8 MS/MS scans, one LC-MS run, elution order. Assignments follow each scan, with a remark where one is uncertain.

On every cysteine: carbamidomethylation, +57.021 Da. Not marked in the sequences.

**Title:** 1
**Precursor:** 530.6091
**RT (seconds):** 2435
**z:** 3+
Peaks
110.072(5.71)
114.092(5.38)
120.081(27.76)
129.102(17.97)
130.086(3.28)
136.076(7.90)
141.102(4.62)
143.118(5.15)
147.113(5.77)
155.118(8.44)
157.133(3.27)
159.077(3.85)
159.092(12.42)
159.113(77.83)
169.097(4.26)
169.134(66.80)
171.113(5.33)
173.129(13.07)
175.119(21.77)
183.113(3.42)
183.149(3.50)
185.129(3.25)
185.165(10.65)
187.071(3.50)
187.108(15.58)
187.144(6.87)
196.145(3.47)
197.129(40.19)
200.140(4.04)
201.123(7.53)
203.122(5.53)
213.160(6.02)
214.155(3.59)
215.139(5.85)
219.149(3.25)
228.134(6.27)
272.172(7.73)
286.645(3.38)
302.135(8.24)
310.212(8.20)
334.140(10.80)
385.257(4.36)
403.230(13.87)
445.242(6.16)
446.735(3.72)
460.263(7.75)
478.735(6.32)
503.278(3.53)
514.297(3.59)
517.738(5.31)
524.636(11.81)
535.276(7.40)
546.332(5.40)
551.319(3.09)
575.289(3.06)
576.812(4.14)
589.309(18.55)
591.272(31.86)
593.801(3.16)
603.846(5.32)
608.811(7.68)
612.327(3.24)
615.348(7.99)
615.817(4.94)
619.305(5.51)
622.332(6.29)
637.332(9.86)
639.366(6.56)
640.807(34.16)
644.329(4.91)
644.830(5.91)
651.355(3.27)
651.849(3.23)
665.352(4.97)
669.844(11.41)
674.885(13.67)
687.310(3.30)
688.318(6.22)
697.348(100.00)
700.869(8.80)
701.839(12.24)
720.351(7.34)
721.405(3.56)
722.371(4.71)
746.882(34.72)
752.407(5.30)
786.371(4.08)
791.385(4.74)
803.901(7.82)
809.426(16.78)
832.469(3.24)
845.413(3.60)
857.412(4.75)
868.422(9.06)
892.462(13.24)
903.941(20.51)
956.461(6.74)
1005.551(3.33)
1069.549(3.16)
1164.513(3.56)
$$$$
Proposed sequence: PVLVFCAVEDRER 99%
Molecular formula: C69H112N20O21S
Bonds covered: 8 of 12
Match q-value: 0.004
Taxon: Cupriavidus necator
Fragment matches: 120.081 immonium F, 169.134 a2, 175.119 y1, 197.129 b2, 310.212 b3, 460.263 y3, 517.738 y8 2+, 575.289 y4, 591.272 y9 2+, 640.807 y10 2+, 687.310 y5-NH3, 697.348 y11 2+, 746.882 y12 2+, 786.371 y6-NH3, 857.412 y7-NH3, 1164.513 y9-NH3

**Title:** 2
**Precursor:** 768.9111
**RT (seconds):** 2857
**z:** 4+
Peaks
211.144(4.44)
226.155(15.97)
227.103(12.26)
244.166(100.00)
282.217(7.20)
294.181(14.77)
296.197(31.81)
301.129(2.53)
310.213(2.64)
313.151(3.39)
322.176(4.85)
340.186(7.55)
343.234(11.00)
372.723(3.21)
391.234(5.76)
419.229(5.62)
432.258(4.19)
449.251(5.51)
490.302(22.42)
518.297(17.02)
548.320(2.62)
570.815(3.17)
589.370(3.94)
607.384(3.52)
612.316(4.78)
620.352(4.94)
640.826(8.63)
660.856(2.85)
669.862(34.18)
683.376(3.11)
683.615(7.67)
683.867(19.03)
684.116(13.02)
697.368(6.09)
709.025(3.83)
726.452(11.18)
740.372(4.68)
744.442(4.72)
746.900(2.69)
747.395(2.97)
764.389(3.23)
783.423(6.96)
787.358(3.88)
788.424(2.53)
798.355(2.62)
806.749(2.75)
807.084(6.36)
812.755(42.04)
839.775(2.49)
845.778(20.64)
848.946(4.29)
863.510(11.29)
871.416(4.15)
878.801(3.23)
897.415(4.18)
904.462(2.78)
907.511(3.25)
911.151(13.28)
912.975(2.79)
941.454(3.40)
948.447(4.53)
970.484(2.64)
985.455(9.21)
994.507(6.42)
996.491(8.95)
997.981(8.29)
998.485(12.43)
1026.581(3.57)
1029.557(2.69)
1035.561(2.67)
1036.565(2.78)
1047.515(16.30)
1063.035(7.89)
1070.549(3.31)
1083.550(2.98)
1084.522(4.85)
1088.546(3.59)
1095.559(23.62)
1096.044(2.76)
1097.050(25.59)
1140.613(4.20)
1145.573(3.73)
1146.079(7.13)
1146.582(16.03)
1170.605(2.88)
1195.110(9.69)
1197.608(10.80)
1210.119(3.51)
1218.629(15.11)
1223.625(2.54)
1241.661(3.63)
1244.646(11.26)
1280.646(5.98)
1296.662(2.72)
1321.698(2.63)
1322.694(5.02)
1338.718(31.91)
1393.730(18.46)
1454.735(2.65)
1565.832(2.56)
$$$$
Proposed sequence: EPIPVVPTIHYQMGGIPTNYHGQVVVPK with an M+2 precursor 99%
Molecular formula: C142H220N36O38S
Bonds covered: 18 of 27
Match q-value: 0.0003
Taxon: Cupriavidus necator
Fragment matches: 211.144 int PI, 226.155 y2-H2O, 227.103 b2, 244.166 y2, 296.197 int PVV, 301.129 int HY, 310.213 int IPV, 313.151 int PTN, 322.176 b3-H2O, 340.186 b3, 343.234 y3, 419.229 b4-H2O, 432.258 y8 2+, 449.251 int PTIH, 518.297 b5-H2O, 570.815 y10 2+, 607.384 int PVVPTI, 612.316 int PTIHY, 660.856 y12-H2O 2+, 669.862 y12 2+, 683.615 y25 4+, 683.867 y25 4+ isotope, 684.116 y25 4+ 2nd isotope, 709.025 y19 3+, 726.452 y7, 740.372 int PTIHYQ, 783.423 y15 2+, 812.755 y22 3+, 845.778 y23 3+, 848.946 y16 2+, 863.510 y8, 878.801 y24 3+, 904.462 y17-NH3 2+, 911.151 y25 3+, 912.975 y17 2+, 994.507 y18 2+, 1026.581 y9, 1063.035 y19 2+, 1095.559 b20-H2O 2+, 1096.044 b20-NH3 2+, 1140.613 y10, 1210.119 y22-NH3 2+, 1218.629 y22 2+, 1241.661 y11, 1321.698 y12-NH3, 1322.694 y12-NH3 isotope, 1338.718 y12, 1565.832 y15

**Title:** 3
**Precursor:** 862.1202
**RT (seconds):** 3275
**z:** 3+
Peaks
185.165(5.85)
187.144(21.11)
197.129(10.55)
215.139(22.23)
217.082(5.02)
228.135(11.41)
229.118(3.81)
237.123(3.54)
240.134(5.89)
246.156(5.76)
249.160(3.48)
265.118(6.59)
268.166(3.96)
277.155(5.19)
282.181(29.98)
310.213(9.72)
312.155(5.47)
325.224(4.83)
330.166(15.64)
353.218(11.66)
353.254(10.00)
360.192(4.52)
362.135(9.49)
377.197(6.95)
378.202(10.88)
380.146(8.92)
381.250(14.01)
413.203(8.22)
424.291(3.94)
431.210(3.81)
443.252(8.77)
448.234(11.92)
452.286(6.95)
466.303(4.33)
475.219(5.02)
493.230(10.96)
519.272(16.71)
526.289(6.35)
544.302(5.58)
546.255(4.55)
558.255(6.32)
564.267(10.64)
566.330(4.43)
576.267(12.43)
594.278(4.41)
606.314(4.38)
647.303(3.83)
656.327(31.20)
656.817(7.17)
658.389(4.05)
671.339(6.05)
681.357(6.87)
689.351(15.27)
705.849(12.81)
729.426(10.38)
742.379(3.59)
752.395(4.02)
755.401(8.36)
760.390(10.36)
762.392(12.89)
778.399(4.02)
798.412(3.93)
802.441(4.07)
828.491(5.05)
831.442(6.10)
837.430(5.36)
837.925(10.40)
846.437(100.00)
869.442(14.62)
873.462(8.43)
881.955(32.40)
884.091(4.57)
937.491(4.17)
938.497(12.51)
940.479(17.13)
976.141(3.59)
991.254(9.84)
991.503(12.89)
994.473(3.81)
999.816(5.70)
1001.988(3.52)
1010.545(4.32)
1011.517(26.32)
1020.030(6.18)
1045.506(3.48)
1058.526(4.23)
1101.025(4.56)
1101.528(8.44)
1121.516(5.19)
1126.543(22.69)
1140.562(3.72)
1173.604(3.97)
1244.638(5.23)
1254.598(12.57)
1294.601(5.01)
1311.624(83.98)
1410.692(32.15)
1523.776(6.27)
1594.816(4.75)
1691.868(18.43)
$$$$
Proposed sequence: LTIDTYLAPALVGQDAANVHAAMAR with an M+2 precursor 99%
Molecular formula: C113H184N32O35S
Bonds covered: 21 of 24
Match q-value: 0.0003
Taxon: Cupriavidus necator
Fragment matches: 187.144 a2, 197.129 b2-H2O, 215.139 b2, 217.082 int DT, 229.118 int ID, 237.123 int TY-CO, 240.134 int APA, 246.156 y2, 249.160 int YL-CO, 265.118 int TY, 277.155 int YL, 282.181 int LAP, 310.213 b3-H2O, 312.155 int TID-H2O, 330.166 int TID, 353.218 int LAPA, 362.135 int DTY-H2O, 377.197 y3, 378.202 y7 2+, 380.146 int DTY, 381.250 int PALV, 431.210 y4-NH3, 443.252 b4, 448.234 y4, 493.230 int IDTY, 519.272 y5, 526.289 b5-H2O, 544.302 b5, 566.330 int PALVGQ, 656.327 y6, 689.351 b6-H2O, 705.849 y14 2+, 755.401 y7, 762.392 y15 2+, 802.441 b7-H2O, 837.430 y17-H2O 2+, 837.925 y17-NH3 2+, 846.437 y17 2+, 869.442 y8, 881.955 y18 2+, 938.497 y19 2+, 940.479 y9, 1011.517 y10, 1020.030 y20 2+, 1126.543 y11, 1254.598 y12, 1294.601 y13-NH3, 1311.624 y13, 1410.692 y14, 1523.776 y15, 1594.816 y16, 1691.868 y17

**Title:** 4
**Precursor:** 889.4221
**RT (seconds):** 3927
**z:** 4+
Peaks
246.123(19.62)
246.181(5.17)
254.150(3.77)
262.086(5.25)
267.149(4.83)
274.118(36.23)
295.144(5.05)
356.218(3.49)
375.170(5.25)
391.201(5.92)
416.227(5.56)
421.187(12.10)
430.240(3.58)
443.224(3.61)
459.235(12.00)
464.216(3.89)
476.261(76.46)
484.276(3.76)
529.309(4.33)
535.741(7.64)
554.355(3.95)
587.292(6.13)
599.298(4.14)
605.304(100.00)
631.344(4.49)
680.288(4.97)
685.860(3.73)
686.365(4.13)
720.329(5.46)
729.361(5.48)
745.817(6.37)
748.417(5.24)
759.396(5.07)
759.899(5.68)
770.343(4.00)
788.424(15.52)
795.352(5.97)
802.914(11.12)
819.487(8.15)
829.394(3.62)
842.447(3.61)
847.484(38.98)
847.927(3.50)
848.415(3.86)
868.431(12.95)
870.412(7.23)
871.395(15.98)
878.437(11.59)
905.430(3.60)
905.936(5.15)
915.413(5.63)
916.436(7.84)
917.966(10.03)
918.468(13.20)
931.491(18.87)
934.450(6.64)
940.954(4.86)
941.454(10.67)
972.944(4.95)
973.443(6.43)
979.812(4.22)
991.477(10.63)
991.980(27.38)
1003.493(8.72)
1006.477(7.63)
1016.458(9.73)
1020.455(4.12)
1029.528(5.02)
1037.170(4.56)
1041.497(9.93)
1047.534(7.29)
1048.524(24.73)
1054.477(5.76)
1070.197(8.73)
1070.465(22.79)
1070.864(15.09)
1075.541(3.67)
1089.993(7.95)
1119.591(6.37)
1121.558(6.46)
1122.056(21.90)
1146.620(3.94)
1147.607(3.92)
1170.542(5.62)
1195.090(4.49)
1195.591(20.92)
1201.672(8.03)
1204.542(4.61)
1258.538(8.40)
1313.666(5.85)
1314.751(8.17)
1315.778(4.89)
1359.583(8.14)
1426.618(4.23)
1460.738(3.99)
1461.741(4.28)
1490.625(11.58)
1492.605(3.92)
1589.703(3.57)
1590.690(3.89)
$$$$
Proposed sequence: IELQFSESLVTQ[Deamidated]FSGANLVMTGMPGMADHAPM[Oxidation]K 60%; IELQFSESLVTQFSGANLVMTGMPGMADHAPM[Oxidation]K with an M+1 precursor 25%
The 1 Da shift has two readings: isotope or deamidation.
Taxon: Cupriavidus necator
Fragment matches (top candidate): 356.218 b3, 391.201 y3, 484.276 b4, 535.741 y10 2+, 599.298 y5, 631.344 b5, 745.817 y14 2+, 795.352 y15 2+, 916.436 b8-H2O, 934.450 b8, 972.944 y19 2+, 973.443 y19 2+ isotope, 1006.477 y10-CH4SO, 1016.458 y20 2+, 1029.528 b9-H2O, 1047.534 b9, 1089.993 y21 2+, 1258.538 y12, 1359.583 y13, 1426.618 y14-CH4SO, 1490.625 y14, 1589.703 y15

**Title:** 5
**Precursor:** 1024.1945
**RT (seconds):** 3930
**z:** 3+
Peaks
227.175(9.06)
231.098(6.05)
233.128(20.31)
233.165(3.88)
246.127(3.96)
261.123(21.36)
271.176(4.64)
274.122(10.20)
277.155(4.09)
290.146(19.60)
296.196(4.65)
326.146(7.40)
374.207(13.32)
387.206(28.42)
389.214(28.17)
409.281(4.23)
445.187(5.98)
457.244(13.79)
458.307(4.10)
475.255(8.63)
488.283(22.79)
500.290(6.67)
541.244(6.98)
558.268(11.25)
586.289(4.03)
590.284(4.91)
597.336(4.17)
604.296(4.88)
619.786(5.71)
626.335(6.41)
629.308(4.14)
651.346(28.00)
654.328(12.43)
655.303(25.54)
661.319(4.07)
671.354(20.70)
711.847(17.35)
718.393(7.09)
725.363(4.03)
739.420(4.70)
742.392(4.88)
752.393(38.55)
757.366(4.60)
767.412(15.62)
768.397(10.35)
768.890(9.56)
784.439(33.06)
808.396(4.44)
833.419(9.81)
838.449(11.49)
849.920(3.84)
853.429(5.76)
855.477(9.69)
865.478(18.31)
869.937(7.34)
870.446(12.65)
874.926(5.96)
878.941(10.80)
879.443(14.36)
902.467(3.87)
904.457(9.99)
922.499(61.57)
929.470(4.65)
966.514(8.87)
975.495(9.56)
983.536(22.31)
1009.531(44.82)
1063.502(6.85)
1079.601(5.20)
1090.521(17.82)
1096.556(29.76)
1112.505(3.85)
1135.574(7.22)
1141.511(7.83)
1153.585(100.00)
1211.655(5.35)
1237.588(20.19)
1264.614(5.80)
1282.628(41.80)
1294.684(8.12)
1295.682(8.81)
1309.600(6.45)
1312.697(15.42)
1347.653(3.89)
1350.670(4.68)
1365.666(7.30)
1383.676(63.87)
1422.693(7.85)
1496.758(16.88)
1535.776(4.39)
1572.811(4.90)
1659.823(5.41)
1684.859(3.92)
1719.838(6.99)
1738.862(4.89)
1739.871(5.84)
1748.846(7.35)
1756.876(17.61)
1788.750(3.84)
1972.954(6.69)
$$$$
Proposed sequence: IICLGNIAQIDTPYLTEGSSGLTYVVDR with an M+2 precursor 99%
Molecular formula: C135H218N34O45S
Bonds covered: 24 of 27
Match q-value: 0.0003
Taxon: Cupriavidus necator
Fragment matches: 227.175 b2, 231.098 int TE, 233.128 int PY-CO, 246.127 int IC-CO, 261.123 int PY, 274.122 int IC, 277.155 int YL, 290.146 y2, 374.207 int PYL, 387.206 b3, 389.214 y3, 445.187 int CLGN, 475.255 int TPYL, 488.283 y4, 500.290 b4, 604.296 int PYLTE, 651.346 y5, 654.328 b6-NH3, 661.319 int PYLTEG, 671.354 b6, 752.393 y6, 767.412 b7-NH3, 784.439 b7, 838.449 b8-NH3, 855.477 b8, 865.478 y7, 869.937 y16-H2O 2+, 870.446 y16-H2O 2+ isotope, 878.941 y16 2+, 879.443 y16 2+ isotope, 922.499 y8, 929.470 y17 2+, 966.514 b9-NH3, 983.536 b9, 1009.531 y9, 1079.601 b10-NH3, 1096.556 y10, 1135.574 y11-H2O, 1153.585 y11, 1211.655 b11, 1264.614 y12-H2O, 1282.628 y12, 1294.684 b12-H2O, 1295.682 b12-H2O isotope, 1312.697 b12, 1365.666 y13-H2O, 1383.676 y13, 1496.758 y14, 1572.811 b14, 1659.823 y15, 1738.862 y16-H2O, 1739.871 y16-H2O isotope, 1756.876 y16, 1972.954 y18

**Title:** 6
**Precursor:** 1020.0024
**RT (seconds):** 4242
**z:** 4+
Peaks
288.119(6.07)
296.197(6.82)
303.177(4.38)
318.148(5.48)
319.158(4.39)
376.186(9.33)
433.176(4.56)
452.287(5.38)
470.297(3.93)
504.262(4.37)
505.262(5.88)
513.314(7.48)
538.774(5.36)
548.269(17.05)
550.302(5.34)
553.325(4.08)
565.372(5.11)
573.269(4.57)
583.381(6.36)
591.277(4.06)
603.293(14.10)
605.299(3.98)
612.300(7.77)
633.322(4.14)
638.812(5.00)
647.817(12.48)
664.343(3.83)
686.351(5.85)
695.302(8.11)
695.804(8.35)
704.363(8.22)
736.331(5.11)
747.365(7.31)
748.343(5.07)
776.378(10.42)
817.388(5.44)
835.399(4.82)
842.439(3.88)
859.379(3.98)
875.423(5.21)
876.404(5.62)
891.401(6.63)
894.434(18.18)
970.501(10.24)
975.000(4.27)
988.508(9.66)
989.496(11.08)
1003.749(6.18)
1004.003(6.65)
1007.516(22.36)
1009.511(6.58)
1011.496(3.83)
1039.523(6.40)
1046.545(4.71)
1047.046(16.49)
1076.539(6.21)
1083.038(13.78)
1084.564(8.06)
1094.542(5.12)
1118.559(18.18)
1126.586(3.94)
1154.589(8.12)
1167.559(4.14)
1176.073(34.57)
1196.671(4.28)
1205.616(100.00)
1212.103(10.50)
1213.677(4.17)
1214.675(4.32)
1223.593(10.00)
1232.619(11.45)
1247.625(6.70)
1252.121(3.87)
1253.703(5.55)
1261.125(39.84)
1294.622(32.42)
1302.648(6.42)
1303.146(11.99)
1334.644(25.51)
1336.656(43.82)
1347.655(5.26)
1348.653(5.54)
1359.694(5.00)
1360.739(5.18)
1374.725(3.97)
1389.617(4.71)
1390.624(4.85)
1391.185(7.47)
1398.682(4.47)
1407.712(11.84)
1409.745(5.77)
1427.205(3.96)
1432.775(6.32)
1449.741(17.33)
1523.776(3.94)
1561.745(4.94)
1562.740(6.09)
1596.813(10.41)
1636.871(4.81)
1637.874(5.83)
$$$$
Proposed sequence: AVEHINTEISEAIM[Oxidation]GLDASEQAFLDRTLIDLDGTENK with an M+2 precursor 99%
Molecular formula: C173H280N46O65S
Bonds covered: 19 of 36
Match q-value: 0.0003
Taxon: Cupriavidus necator
Fragment matches: 288.119 int SEA, 318.148 int IM[Oxidation]G, 376.186 int FLD, 433.176 int M[Oxidation]GLD, 504.262 b9 2+, 538.774 b10-H2O 2+, 548.269 y5, 550.302 b5, 603.293 b11-H2O 2+, 612.300 b11 2+, 638.812 b12-H2O 2+, 647.817 b12 2+, 664.343 b6, 704.363 b13 2+, 776.378 y7, 891.401 y8, 894.434 b8, 975.000 y17 2+, 989.496 b9-H2O, 1007.516 b9, 1039.523 y18 2+, 1076.539 b10-H2O, 1083.038 y19 2+, 1094.542 b10, 1118.559 y20 2+, 1167.559 y21-NH3 2+, 1176.073 y21 2+, 1223.593 b11, 1232.619 y22 2+, 1252.121 y23-H2O 2+, 1261.125 y23 2+, 1294.622 b12, 1302.648 y24-CH4SO 2+, 1303.146 y24-CH4SO 2+ isotope, 1334.644 y24 2+, 1374.725 y12, 1391.185 y25 2+, 1407.712 b13

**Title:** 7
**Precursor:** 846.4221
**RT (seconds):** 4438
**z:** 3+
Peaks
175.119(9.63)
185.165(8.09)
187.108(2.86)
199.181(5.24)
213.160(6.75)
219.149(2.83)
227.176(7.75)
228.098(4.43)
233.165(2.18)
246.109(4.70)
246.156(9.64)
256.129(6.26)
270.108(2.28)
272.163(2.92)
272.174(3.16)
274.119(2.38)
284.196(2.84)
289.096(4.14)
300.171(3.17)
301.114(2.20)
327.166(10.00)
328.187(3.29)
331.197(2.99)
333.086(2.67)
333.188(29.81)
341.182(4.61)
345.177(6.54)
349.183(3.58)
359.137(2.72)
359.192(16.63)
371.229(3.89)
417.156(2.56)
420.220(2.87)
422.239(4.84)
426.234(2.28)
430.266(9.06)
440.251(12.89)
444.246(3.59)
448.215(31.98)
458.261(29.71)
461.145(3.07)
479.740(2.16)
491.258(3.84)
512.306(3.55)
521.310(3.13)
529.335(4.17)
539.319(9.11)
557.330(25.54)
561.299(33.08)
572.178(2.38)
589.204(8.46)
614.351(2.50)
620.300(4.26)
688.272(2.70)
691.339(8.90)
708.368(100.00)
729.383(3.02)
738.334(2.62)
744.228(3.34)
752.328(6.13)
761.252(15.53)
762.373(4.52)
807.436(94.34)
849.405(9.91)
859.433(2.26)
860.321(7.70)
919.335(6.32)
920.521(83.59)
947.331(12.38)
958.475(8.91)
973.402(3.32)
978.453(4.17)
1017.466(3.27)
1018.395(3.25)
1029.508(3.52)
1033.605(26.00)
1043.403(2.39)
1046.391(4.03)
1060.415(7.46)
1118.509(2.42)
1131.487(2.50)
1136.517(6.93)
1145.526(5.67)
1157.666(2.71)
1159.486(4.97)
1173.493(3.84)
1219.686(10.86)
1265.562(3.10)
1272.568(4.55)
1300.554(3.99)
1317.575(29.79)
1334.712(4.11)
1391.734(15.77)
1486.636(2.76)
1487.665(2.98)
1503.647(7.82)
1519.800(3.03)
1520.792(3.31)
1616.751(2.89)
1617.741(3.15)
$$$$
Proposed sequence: VSSALVGDCQQGDWLLVFLDSAR with an M+1 precursor 99%
Molecular formula: C111H174N30O36S
Bonds covered: 19 of 22
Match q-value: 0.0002
Taxon: Cupriavidus necator
Fragment matches: 175.119 y1, 185.165 int LV-CO, 187.108 b2, 199.181 int LL-CO, 213.160 int LV, 227.176 int LL, 228.098 int SSA-H2O, 246.109 int SSA, 246.156 y2, 256.129 b3-H2O, 272.163 int SAL, 272.174 int WL-CO, 284.196 int ALV, 289.096 int CQ, 300.171 int WL, 301.114 int QGD, 327.166 b4-H2O, 333.086 int GDC, 333.188 y3, 345.177 b4, 359.137 int GDW, 359.192 int SSAL, 371.229 int SALV, 417.156 int CQQ, 430.266 a5, 440.251 b5-H2O, 448.215 y4, 458.261 b5, 461.145 int GDCQ, 529.335 a6, 539.319 b6-H2O, 557.330 b6, 561.299 y5, 614.351 b7, 691.339 y6-NH3, 708.368 y6, 729.383 b8, 807.436 y7, 920.521 y8, 1017.466 b10, 1033.605 y9, 1145.526 b11, 1219.686 y10, 1300.554 b13-NH3, 1317.575 b13, 1334.712 y11, 1391.734 y12, 1486.636 b14-NH3, 1503.647 b14, 1519.800 y13, 1520.792 y13 isotope, 1616.751 b15, 1617.741 b15 isotope

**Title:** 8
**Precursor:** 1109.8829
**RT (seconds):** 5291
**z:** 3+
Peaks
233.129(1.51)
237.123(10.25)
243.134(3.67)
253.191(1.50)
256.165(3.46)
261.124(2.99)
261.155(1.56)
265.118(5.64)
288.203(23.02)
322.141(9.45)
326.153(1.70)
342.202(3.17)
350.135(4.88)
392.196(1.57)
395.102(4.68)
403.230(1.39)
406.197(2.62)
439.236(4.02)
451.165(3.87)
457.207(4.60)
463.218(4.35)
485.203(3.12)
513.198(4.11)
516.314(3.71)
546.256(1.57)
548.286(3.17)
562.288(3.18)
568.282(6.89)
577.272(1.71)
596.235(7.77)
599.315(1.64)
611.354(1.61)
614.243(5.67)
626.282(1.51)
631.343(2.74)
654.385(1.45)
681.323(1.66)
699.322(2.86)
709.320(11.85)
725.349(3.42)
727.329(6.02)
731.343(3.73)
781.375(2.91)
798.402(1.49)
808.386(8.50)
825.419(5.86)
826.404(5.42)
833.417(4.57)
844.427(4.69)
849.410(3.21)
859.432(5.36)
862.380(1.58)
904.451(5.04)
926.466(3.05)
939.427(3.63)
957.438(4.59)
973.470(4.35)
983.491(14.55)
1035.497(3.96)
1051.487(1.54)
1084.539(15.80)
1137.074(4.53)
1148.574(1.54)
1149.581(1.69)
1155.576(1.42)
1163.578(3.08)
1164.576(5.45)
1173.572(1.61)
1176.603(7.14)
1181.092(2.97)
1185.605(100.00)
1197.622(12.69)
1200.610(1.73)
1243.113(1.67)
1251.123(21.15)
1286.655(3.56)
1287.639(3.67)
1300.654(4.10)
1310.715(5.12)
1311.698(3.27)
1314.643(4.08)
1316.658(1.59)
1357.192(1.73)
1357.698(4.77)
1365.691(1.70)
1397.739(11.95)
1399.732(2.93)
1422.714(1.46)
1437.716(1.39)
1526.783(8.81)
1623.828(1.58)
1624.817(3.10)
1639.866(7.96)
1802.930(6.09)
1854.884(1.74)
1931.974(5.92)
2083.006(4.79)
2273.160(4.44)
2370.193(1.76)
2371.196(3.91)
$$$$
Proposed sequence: TYGYELVMPPMLEYLESLLTGTGHDLDLR with an M+1 precursor 99%
Molecular formula: C150H232N34O47S2
Bonds covered: 23 of 28
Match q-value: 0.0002
Taxon: Cupriavidus necator
Fragment matches: 237.123 a2, 243.134 int EL, 265.118 b2, 288.203 y2, 322.141 b3, 326.153 int MPP, 342.202 int ELV, 350.135 int GYE, 403.230 y3, 406.197 int YEL, 439.236 int PPML, 457.207 a4, 463.218 int GYEL, 485.203 b4, 513.198 int YGYE, 516.314 y4, 568.282 int PPMLE, 596.235 b5-H2O, 599.315 y11 2+, 614.243 b5, 631.343 y5, 709.320 b6-H2O, 727.329 b6, 731.343 int PPMLEY, 798.402 a7, 808.386 b7-H2O, 825.419 y7, 826.404 b7, 926.466 y8, 939.427 b8-H2O, 957.438 b8, 983.491 y9, 1084.539 y10, 1137.074 y20 2+, 1176.603 y21-H2O 2+, 1185.605 y21 2+, 1197.622 y11, 1251.123 y22 2+, 1300.654 y23 2+, 1310.715 y12, 1357.192 y24 2+, 1357.698 y24 2+ isotope, 1397.739 y13, 1526.783 y14, 1639.866 y15, 1802.930 y16, 1931.974 y17, 2273.160 y20, 2370.193 y21, 2371.196 y21 isotope

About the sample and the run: The sample was sourced from Cupriavidus necator H16. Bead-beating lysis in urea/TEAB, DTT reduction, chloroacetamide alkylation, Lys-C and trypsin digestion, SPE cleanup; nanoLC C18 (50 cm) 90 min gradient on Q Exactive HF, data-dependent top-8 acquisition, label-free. Sample details: strain: H16 (DSM 428); genome: GCA_000009285.2; material: whole cells; setting: chemostat steady state; medium: minimal medium, ammonium limitation (fructose carbon source); dilution rate: 0.25 per hour. Peptides were produced with trypsin as the protease. The instrument in this experiment was Q Exactive HF; ions were fragmented by HCD.